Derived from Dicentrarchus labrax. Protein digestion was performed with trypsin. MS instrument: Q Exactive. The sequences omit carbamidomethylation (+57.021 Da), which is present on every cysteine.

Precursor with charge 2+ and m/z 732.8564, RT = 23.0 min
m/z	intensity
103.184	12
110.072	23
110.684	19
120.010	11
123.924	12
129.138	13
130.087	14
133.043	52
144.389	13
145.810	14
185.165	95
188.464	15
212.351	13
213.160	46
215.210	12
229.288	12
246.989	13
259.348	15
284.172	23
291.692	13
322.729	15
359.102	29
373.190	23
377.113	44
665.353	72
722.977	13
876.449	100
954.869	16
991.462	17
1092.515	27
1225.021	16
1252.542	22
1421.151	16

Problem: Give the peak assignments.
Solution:
110.072: immonium H
130.087: y1-NH3
133.043: immonium C(cam)
185.165: a2
213.160: b2
284.172: y2
359.102: internal CTD-H2O
373.190: b3
377.113: internal CTD
665.353: y5
876.449: y7
1092.515: y9
1252.542: y10

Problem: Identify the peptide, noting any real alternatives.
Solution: VICTDPNPHFHK, almost certain

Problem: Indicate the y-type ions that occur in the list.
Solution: y2, y5, y7, y9 and y10.

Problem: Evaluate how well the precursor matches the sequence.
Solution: The expected m/z is 732.8563, making the error +0.2 ppm.

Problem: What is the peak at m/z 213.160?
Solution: m/z 213.160: b2, the first 2 residues (VI), charge 1+.